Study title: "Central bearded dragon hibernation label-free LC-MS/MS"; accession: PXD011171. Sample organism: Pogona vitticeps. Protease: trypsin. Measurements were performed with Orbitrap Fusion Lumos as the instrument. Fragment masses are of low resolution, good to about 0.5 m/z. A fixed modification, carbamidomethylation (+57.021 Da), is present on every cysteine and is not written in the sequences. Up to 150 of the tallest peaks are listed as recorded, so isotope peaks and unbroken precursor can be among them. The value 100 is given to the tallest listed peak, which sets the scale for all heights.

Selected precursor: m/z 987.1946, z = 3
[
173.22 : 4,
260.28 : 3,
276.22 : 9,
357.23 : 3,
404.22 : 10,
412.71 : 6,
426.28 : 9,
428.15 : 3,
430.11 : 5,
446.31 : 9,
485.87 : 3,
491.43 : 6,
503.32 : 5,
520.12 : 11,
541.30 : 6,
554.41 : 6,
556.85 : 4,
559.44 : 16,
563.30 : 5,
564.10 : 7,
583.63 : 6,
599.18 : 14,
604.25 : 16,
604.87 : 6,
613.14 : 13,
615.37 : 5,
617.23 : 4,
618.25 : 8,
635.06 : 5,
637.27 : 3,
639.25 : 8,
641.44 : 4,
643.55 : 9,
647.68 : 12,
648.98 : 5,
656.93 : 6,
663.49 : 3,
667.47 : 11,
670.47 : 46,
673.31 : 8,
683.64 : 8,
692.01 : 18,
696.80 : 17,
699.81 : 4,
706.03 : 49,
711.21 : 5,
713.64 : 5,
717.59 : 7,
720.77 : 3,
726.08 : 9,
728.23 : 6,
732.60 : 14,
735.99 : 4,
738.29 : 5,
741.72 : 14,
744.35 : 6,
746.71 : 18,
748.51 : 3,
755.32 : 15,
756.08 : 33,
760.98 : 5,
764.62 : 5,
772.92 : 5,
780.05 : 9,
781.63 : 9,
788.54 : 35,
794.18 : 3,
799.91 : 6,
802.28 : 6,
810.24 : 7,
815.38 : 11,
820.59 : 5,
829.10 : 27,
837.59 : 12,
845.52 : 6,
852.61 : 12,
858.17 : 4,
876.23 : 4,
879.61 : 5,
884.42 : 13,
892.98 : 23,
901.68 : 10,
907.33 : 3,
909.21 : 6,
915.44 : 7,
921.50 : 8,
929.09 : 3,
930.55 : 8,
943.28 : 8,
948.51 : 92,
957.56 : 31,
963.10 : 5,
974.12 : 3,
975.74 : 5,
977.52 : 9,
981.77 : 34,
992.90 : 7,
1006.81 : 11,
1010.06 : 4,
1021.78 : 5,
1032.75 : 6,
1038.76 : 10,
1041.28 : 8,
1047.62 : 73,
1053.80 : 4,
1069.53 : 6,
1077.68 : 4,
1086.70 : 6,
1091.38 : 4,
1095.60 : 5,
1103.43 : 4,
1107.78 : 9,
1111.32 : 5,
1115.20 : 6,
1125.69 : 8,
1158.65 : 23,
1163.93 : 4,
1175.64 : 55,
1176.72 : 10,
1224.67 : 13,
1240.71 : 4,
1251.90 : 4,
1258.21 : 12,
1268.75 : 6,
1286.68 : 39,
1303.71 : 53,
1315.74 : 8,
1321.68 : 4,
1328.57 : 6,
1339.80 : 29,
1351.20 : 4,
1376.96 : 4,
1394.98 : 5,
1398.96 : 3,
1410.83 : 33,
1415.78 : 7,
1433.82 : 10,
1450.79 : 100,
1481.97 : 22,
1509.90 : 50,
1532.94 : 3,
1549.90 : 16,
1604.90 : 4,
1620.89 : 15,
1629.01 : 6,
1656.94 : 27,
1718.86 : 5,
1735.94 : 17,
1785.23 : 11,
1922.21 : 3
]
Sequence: GIVRKINAEGSVDAVFQQVCTQLDALK
Certainty: 99%
Mods: only the fixed ones
Chemical formula: C128H215N37O41S
Precursor error: +0.8 ppm
Matched intensity: 57%
Observed mass: 2958.562 Da
Residues whose order the peaks leave open: G1-R4, T21-Q22, D24-A25, L26-K27
Annotated peaks: 260.28 [y2], 426.28 [b4], 446.31 [y4], 491.43 [b9^2], 520.12 [b10^2], 554.41 [b5], 559.44 [y5], 613.14 [b12^2], 667.47 [b6], 670.47 [b13^2], 706.03 [b14^2], 726.08 [y12^2], 746.71 [b15-H2O^2], 755.32 [b15^2], 764.62 [b7-NH3], 781.63 [b7], 788.54 [y7], 829.10 [b16^2], 852.61 [b8], 892.98 [b17^2], 948.51 [y8], 1006.81 [b19^2], 1038.76 [b10], 1047.62 [y9], 1086.70 [b20^2], 1107.78 [b11-H2O], 1125.69 [b11], 1158.65 [y10-NH3], 1175.64 [y10], 1176.72 [y10 isotope], 1224.67 [b12], 1286.68 [y11-NH3], 1303.71 [y11], 1339.80 [b13], 1410.83 [b14], 1433.82 [y12-NH3], 1450.79 [y12], 1509.90 [b15], 1549.90 [y13], 1620.89 [y14], 1656.94 [b16], 1718.86 [y15-NH3], 1735.94 [y15]